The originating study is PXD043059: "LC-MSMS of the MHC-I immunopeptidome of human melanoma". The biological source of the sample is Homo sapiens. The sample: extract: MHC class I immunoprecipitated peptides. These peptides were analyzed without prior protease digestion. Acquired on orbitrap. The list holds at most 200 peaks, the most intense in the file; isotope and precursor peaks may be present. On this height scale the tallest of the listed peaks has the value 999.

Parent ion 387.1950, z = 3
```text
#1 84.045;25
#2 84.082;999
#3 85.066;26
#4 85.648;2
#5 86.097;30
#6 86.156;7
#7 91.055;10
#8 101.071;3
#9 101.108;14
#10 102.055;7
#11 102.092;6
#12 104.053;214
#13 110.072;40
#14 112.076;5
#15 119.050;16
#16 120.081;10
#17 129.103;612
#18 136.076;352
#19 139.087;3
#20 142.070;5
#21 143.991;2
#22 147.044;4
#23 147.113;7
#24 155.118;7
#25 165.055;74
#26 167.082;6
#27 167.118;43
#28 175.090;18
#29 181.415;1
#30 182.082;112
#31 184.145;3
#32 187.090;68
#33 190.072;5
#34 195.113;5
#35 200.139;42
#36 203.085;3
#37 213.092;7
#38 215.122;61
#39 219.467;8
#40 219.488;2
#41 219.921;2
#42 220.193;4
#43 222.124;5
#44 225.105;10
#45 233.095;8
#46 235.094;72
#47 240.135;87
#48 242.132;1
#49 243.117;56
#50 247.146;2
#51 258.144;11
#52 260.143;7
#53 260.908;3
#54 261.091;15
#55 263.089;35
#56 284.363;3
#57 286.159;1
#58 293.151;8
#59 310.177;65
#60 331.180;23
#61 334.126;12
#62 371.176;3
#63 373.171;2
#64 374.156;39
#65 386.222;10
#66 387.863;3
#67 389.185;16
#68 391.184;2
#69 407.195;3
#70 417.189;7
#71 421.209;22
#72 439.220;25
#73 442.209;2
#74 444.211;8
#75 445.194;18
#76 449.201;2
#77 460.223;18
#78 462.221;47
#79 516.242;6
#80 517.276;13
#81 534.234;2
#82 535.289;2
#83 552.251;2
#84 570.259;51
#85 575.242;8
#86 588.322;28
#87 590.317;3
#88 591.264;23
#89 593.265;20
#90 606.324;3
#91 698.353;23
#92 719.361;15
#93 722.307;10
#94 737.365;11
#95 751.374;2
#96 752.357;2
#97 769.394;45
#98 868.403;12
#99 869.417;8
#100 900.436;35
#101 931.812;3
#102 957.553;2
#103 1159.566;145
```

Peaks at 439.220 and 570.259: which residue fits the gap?
The gap is 131.039, which matches methionine (M), residue mass 131.040.

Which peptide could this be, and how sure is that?
KMMAKMEKY (confidence 99%)

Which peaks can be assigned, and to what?
K-NH3 immonium 84.082, Y immonium 136.076, M immonium 104.053, p 1159.566, y1 182.082, b3-H2O(2+) 187.090, y2 310.177, b2-NH3 243.117, y4 570.259, b4 462.221, y6 769.394, b3-NH3 374.156, y7 900.436, y3 439.220, E-H2O immonium 84.045, y5 698.353, int MAK 331.180, y3-H2O 421.209, int AKME 460.223, b4-NH3 445.194, int KME 389.185, a1 101.108, int MMA 334.126, b4-H2O 444.211, y2-NH3 293.151, E immonium 102.055, b7-NH3(2+) 417.189, b2 260.143, y8(2+) 516.242, b5 590.317, int KME-H2O 371.176, y4-H2O 552.251, y7-NH3(2+) 442.209, b3-H2O 373.171, b3 391.184, b2-H2O 242.132

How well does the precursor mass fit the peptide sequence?
The expected m/z is 387.1939, making the error +2.8 ppm.

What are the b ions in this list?
b2, b3, b4 and b5.

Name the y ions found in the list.
y1, y2, y3, y4, y5, y6, y7 and y8.